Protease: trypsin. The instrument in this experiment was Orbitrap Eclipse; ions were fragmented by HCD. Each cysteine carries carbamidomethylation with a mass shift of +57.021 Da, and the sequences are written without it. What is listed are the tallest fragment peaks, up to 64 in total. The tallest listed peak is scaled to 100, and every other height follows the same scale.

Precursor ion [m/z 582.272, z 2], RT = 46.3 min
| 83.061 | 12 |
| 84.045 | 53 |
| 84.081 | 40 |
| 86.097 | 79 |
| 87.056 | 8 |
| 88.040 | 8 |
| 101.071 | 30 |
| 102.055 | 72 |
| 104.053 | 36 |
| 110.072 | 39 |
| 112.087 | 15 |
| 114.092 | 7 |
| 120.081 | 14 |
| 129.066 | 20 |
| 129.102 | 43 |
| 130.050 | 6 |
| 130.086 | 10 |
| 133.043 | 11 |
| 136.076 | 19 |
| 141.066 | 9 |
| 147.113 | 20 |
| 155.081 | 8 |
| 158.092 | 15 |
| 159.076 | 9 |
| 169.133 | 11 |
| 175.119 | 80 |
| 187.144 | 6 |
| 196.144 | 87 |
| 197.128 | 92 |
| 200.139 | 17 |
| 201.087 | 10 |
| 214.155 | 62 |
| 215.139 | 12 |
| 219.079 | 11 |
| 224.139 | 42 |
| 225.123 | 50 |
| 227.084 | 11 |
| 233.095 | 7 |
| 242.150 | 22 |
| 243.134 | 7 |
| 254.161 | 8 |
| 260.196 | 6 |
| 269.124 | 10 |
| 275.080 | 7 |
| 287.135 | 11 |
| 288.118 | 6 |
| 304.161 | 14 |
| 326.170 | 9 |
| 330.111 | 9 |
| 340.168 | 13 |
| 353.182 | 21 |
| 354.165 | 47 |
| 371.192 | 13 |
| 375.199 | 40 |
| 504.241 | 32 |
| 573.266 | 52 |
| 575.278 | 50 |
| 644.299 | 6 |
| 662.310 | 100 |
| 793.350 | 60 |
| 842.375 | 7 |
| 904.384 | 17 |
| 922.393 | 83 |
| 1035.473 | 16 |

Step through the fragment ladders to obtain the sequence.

From precursor m/z 582.272 and charge 2+, the neutral mass comes to 1162.529 Da.

y series from the C-terminal end, starting value H2O + H+ (19.018):
y1 175.119: +156.101 = R
y2 304.161: +129.042 = E
y3 375.199: +71.038 = A
y4 504.241: +129.042 = E
y5 575.278: +71.037 = A
y6 662.310: +87.032 = S
y7 793.350: +131.040 = M
y8 922.393: +129.043 = E
y9 1035.473: +113.080 = L/I
The whole peptide (MH+) lies 128.06 above the last y ion, matching Q

From a start of one proton (1.007), the b ions read from the N-terminal end:
b2 242.150: +241.143 = a gap that could be L/I + Q
b3 371.192: +129.042 = E

The peptide assignment is QLEMSAEAER, for which the calculated mass is 1162.529 Da. Note that the steps do not separate L from I.

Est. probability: 0.99
Fragment assignments: 175.119 [y1] | 304.161 [y2] | 375.199 [y3] | 504.241 [y4] | 575.278 [y5] | 662.310 [y6] | 793.350 [y7] | 922.393 [y8] | 1035.473 [y9] | 242.150 [b2] | 371.192 [b3] | 158.092 [y1-NH3] | 287.135 [y2-NH3] | 644.299 [y6-H2O] | 904.384 [y8-H2O] | 224.139 [b2-H2O] | 225.123 [b2-NH3] | 353.182 [b3-H2O] | 354.165 [b3-NH3] | 842.375 [b8-H2O] | 101.071 [a1] | 214.155 [a2] | 573.266 [p-H2O^2+] | 141.066 [SA-H2O internal] | 159.076 [SA internal] | 201.087 [AE internal] | 215.139 [LE-CO internal] | 219.079 [MS internal] | 243.134 [LE internal] | 288.118 [SAE internal] | 84.045 [imm. E-H2O] | 86.097 [imm. L/I] | 102.055 [imm. E] | 104.053 [imm. M] | 112.087 [imm. R-NH3]